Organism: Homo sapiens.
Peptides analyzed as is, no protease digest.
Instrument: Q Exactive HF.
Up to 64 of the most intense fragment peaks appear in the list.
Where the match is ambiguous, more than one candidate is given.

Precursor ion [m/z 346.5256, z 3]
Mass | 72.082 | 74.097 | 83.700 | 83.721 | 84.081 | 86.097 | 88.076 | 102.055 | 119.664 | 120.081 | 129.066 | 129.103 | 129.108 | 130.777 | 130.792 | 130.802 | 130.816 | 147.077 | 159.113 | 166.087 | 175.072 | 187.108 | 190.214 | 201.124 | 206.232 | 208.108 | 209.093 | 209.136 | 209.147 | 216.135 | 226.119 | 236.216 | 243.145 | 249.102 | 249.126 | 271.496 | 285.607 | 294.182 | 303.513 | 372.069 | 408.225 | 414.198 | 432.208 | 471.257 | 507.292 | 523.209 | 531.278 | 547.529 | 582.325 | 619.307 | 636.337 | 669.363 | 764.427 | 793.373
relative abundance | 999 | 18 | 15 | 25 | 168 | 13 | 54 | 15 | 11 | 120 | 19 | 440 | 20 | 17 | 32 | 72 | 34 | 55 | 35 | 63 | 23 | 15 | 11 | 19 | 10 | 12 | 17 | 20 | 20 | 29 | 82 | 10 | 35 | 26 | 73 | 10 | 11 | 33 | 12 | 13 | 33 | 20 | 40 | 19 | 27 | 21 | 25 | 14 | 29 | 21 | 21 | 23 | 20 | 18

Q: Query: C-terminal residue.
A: F, phenylalanine.

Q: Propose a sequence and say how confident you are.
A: VSSKEVNKF
ID confidence: very high, 99%

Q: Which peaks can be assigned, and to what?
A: 72.082 -> V immonium, 84.081 -> K-NH3 immonium, 102.055 -> E immonium, 120.081 -> F immonium, 147.077 -> int SS-CO, 159.113 -> a2+, 166.087 -> y1+, 175.072 -> int SS, 187.108 -> b2+, 216.135 -> int SK, 243.145 -> int NK, 294.182 -> y2+, 408.225 -> y3+, 432.208 -> int SSKE, 471.257 -> int KEVN, 507.292 -> y4+, 531.278 -> b5+, 619.307 -> y5-NH3+, 636.337 -> y5+, 764.427 -> y6+